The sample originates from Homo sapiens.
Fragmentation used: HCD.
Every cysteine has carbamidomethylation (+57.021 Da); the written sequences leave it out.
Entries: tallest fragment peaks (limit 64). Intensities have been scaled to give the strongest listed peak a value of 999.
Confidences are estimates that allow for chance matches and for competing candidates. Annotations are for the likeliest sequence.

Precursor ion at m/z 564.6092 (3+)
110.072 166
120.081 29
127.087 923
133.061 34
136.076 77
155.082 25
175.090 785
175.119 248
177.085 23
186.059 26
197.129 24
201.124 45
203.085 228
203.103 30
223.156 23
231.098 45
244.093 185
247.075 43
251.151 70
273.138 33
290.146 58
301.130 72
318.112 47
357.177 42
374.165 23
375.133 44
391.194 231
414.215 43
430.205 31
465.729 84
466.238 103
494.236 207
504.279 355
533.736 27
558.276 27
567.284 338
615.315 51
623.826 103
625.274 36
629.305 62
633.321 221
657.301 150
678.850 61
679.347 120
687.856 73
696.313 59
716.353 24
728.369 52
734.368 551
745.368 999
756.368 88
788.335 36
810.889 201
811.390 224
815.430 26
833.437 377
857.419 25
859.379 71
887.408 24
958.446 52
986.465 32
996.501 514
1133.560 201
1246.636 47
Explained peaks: [(110.072, "imm. H"), (136.076, "imm. Y"), (175.090, "a2"), (175.119, "y1"), (201.124, "internal VT"), (203.085, "b2"), (203.103, "internal TE-CO"), (223.156, "internal LH-CO"), (231.098, "internal TE"), (244.093, "internal DQ"), (247.075, "internal MD"), (251.151, "internal LH"), (290.146, "y2"), (301.130, "internal HY"), (318.112, "b3"), (357.177, "internal DQL"), (374.165, "y3-NH3"), (375.133, "internal MDQ"), (391.194, "y3"), (414.215, "internal LHY"), (494.236, "internal DQLH"), (504.279, "y4"), (558.276, "y9-H2O(2+)"), (567.284, "y9(2+)"), (615.315, "y5-H2O"), (623.826, "y10(2+)"), (633.321, "y5"), (678.850, "y11-H2O(2+)"), (679.347, "y11-NH3(2+)"), (687.856, "y11(2+)"), (696.313, "b6"), (716.353, "y6-H2O"), (734.368, "y6"), (745.368, "y12(2+)"), (810.889, "y13(2+)"), (811.390, "y13(2+)+i"), (815.430, "y7-H2O"), (833.437, "y7"), (859.379, "b7"), (958.446, "b8"), (996.501, "y8"), (1133.560, "y9"), (1246.636, "y10")]
Peptide call: AMDQLHYVTELTDR
Certainty: high
Formula: C72H114N20O25S
Protein: Guanylate-binding protein 2 (GBP2, P32456)
Protein positions: 138-151
Observed mass: 1690.806 Da
Order taken from the database: none